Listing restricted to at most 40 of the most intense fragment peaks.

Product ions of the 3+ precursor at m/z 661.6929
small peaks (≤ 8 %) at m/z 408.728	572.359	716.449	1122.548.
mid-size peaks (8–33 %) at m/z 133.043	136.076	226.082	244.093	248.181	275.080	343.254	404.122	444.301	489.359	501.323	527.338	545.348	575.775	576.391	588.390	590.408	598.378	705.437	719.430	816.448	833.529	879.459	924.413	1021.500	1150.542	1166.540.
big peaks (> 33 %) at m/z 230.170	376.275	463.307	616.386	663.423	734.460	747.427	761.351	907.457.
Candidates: {"[TMT6plex]-LTTAMC[Carbamidomethyl]NEVASLSK[TMT6plex]": "99%"}
Elemental formula: C78[13C]8H149N19[15N]2O27S2
Monoisotopic mass: 1982.0582 Da
Mass error: -0.7 ppm
Matched intensity: 77%
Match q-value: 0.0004
Protein match: Protein NOXP20 (FAM114A1, Q8IWE2)
Precursor neutral mass: 1982.057 Da
Marked peaks:
- b4, 616.386
- y2, 463.307
- b5, 747.427
- y1, 376.275
- y5, 734.460
- tag ion, 230.170
- y4, 663.423
- b6, 907.457
- b8, 1150.542
- b3, 545.348
- y3, 576.391
- C[Carbamidomethyl]N internal, 275.080
- b7, 1021.500
- NE internal, 244.093
- b1, 343.254
- imm. C(cam), 133.043
- NE-18 internal, 226.082
- C[Carbamidomethyl]NE internal, 404.122
- y6, 833.529
- a4, 588.390
- b2, 444.301
- b4-18, 598.378
- a6, 879.459
- a5, 719.430
- b3-18, 527.338
- y5-18, 716.449
- a8, 1122.548

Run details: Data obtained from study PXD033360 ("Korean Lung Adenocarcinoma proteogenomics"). Organism of origin: Homo sapiens. Sample details: material: lung tissue; clinical group: never-smoker lung adenocarcinoma without EGFR or ALK alteration; extract: tryptic peptides, high-pH reversed-phase fraction, global proteome; fraction: 11. Digestion was done with trypsin. Tandem mass spectra were obtained on Q Exactive by means of HCD fragmentation.